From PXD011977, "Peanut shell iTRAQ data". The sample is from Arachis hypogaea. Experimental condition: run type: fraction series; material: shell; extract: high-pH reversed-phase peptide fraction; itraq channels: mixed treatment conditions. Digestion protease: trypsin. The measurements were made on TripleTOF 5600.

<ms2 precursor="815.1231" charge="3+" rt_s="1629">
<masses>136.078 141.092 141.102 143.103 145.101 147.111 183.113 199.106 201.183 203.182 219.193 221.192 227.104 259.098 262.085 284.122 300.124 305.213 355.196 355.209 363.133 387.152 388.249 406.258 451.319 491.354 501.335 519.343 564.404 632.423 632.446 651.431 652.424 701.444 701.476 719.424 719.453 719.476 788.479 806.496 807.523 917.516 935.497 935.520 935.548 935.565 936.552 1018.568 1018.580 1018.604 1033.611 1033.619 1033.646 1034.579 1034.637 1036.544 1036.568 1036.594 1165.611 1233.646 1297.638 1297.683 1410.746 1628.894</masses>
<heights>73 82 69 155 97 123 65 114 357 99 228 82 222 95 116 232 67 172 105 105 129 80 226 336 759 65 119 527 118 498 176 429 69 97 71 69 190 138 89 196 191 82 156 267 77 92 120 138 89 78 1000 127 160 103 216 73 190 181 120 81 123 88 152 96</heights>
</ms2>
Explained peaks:
ion	m/z
y1 +K[iTRAQ8plex]	451.319
y2 +I	564.404
y3 +S	651.431
y5 +GV	807.523
y6 +E	936.552
y7 +P	1033.619
b1 +[iTRAQ8plex]-T	406.258
b2 +I	519.343
b3 +L	632.423
b4 +S	719.453
b5 +S	806.496
b6 +E	935.548
b7 +T	1036.594
b9 +M[Oxidation]N	1297.683
b10 +I	1410.746
b2-18	501.335
b4-18	701.444
b5-18	788.479
b6-18	917.516
b7-18	1018.568
b8-18	1165.611
a2	491.354
internal-PE-28	199.106
internal-PE	227.104
internal-M[Oxidation]N	262.085
internal-PEG	284.122
internal-TM[Oxidation]N	363.133
tag ion	305.213
Top hit: [iTRAQ8plex]-TILSSETM[Oxidation]NIPEGVSIK[iTRAQ8plex] 99%
Mods: an iTRAQ 8-plex tag on the N-terminus, oxidation on M8 and an iTRAQ 8-plex tag on K17 | Calculated mass: 2442.3501 Da | Precursor error: -1.1 ppm | Explained intensity: 51% | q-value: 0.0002 | Precursor neutral mass: 2442.347 Da | Order taken from the database: M8-N9, G13-V14